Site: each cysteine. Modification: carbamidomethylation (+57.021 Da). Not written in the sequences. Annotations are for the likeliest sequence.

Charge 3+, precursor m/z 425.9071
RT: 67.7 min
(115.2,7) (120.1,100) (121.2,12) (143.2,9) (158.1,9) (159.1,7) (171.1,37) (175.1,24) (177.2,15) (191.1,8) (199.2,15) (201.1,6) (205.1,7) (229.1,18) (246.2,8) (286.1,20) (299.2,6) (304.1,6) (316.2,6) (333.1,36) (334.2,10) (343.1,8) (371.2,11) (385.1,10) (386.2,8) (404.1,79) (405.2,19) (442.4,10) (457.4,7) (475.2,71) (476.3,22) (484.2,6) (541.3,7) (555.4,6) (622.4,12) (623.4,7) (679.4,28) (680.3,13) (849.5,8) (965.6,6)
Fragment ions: y1 +R 175.1 | y2 +A 246.2 | y3 +S 333.1 | y4 +A 404.1 | y5 +A 475.2 | y6 +F 622.4 | y7 +G 679.4 | y9 +GL 849.5 | b2 +VV 199.2 | b5 +IDG 484.2 | b6^2 +L 299.2 | y1-17 158.1 | y2-17 229.1 | y3-17 316.2 | y5-18 457.4 | a2 171.1 | F immonium 120.1 | y4 M+1 405.2 | y5 M+1 476.3 | y7 M+1 680.3
Top candidate: VVIDGLGFAASAR
Match confidence: 99%
Modifications: none
Formula: C57H94N16O17
Theoretical neutral mass: 1274.6983 Da
Precursor mass error: +0.9 ppm
Bonds covered: 10 of 12
Residues whose order the peaks leave open: I3-D4

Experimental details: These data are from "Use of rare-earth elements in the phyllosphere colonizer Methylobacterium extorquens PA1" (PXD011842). This sample is of Methylorubrum extorquens PA1 origin. Sample details: strain: PA1; material: bacterial cells. Proteins were cut into peptides with trypsin. Precursors were fragmented using HCD; instrument: Orbitrap Fusion. Fragment tolerance: 0.5 m/z.